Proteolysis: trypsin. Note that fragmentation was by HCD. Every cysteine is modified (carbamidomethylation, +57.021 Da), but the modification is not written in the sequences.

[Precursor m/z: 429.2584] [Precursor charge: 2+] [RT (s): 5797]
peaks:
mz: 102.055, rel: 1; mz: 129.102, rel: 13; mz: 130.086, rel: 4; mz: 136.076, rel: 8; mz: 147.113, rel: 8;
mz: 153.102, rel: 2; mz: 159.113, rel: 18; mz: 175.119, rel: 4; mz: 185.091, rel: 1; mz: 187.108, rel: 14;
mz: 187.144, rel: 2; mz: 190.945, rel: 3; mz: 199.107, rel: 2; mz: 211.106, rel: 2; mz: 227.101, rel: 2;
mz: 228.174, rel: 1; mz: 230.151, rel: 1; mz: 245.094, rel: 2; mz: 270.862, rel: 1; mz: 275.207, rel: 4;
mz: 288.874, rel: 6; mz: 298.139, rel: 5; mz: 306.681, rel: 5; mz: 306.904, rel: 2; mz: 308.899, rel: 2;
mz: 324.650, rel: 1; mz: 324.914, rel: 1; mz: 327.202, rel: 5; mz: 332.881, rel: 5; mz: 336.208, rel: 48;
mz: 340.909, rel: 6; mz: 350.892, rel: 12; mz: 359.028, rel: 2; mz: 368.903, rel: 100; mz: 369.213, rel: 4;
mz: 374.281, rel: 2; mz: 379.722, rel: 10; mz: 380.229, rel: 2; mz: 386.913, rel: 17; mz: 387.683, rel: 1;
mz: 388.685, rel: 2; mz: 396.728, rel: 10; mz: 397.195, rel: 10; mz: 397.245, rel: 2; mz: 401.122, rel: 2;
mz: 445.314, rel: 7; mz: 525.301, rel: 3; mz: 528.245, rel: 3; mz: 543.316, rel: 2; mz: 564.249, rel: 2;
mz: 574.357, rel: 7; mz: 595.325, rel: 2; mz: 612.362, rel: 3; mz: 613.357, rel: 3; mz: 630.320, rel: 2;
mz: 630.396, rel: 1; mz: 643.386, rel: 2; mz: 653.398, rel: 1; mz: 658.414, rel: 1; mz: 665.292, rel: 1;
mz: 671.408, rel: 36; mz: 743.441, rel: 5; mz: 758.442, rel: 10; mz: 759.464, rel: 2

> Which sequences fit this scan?
VSPEAVKK, probability 0.99

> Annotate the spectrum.
y(6)++	336.21
y(6)	671.41
a(2)	159.11
b(2)	187.11
y(1)-H2O	129.10
y(7)	758.44
y(7)++	379.72
y(1)	147.11
y(4)	445.31
y(5)	574.36
y(6)-H2O++	327.20
internal PEA	298.14
y(2)	275.21
y(1)-NH3	130.09
internal PEAVK	525.30
y(3)	374.28
y(6)-H2O	653.40
imm E	102.06

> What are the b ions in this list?
b2.